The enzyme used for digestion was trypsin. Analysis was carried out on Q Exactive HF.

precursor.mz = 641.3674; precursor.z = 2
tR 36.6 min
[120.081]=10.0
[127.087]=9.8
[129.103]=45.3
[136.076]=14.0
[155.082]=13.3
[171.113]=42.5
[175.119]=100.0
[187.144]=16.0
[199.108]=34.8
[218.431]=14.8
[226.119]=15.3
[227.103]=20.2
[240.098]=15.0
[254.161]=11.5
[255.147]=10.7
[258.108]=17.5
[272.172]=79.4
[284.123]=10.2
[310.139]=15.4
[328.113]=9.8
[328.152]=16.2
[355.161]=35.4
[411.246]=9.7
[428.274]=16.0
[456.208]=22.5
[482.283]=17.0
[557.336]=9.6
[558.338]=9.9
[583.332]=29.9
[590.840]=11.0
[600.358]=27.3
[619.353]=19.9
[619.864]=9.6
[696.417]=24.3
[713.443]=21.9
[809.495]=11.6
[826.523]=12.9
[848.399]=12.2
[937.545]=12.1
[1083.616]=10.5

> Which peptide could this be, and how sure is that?
  TPEQLITAPRR (very high, 99%)

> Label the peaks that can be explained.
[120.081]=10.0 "unknown"
[127.087]=9.8 "unknown"
[129.103]=45.3 "unknown"
[136.076]=14.0 "unknown"
[155.082]=13.3 "unknown"
[171.113]=42.5 "a2"
[175.119]=100.0 "y1"
[187.144]=16.0 "unknown"
[199.108]=34.8 "b2"
[218.431]=14.8 "unknown"
[226.119]=15.3 "unknown"
[227.103]=20.2 "internal PE"
[240.098]=15.0 "internal EQ-H2O"
[254.161]=11.5 "internal PR"
[255.147]=10.7 "unknown"
[258.108]=17.5 "internal EQ"
[272.172]=79.4 "unknown"
[284.123]=10.2 "unknown"
[310.139]=15.4 "b3-H2O"
[328.113]=9.8 "unknown"
[328.152]=16.2 "b3"
[355.161]=35.4 "internal PEQ"
[411.246]=9.7 "y3-NH3"
[428.274]=16.0 "y3"
[456.208]=22.5 "b4"
[482.283]=17.0 "y4-NH3"
[557.336]=9.6 "unknown"
[558.338]=9.9 "unknown"
[583.332]=29.9 "y5-NH3"
[590.840]=11.0 "y10++"
[600.358]=27.3 "y5"
[619.353]=19.9 "unknown"
[619.864]=9.6 "unknown"
[696.417]=24.3 "y6-NH3"
[713.443]=21.9 "y6"
[809.495]=11.6 "y7-NH3"
[826.523]=12.9 "y7"
[848.399]=12.2 "unknown"
[937.545]=12.1 "y8-NH3"
[1083.616]=10.5 "y9"

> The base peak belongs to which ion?
m/z 175.119 is y1: the last residue (R), charge 1+.